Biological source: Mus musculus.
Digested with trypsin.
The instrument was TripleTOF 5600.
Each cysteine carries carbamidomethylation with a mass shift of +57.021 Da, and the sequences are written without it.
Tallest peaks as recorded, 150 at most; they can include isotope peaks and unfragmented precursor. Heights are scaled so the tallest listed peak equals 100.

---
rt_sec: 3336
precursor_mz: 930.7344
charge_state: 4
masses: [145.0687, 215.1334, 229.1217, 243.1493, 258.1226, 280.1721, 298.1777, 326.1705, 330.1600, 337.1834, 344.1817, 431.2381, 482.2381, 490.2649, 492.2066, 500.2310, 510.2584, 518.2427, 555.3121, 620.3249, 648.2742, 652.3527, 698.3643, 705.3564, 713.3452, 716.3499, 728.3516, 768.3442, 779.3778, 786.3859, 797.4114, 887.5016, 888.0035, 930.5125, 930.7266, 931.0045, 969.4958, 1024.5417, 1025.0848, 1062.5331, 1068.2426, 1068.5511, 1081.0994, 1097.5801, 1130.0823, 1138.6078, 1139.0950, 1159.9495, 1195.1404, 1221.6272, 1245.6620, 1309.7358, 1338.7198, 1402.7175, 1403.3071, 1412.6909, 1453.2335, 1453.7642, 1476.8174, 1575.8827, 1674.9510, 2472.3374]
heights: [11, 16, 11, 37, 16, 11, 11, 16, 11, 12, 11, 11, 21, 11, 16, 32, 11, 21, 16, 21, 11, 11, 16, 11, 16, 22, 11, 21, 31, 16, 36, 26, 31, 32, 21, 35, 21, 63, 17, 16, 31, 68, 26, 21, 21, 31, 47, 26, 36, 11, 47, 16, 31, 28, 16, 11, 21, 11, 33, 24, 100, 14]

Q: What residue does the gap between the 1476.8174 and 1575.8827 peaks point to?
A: Gap of 99.0653 observed, consistent with residue mass 99.0684 for valine (V).

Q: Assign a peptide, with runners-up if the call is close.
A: IETSSPTVTEGQTLDLNCVVVGRPQATITWYKR, probability 99%

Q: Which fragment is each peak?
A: 298.18 -> internal PTV, 326.17 -> b3-H2O, 344.18 -> b3, 500.23 -> b5-H2O, 518.24 -> b5, 652.35 -> y4, 716.35 -> b7, 797.41 -> b8-H2O, 887.50 -> y15 2+, 888.00 -> y15 2+ M+1, 930.73 -> precursor 4+, 1024.54 -> y17 2+, 1068.24 -> y28 3+, 1081.10 -> y18 2+, 1130.08 -> y19-NH3 2+, 1138.61 -> y19 2+, 1159.95 -> y31 3+, 1195.14 -> y20 2+, 1245.66 -> y21 2+, 1402.72 -> y24 2+, 1453.23 -> y25 2+, 1476.82 -> y12, 1575.88 -> y13, 1674.95 -> y14, 2472.34 -> y21-H2O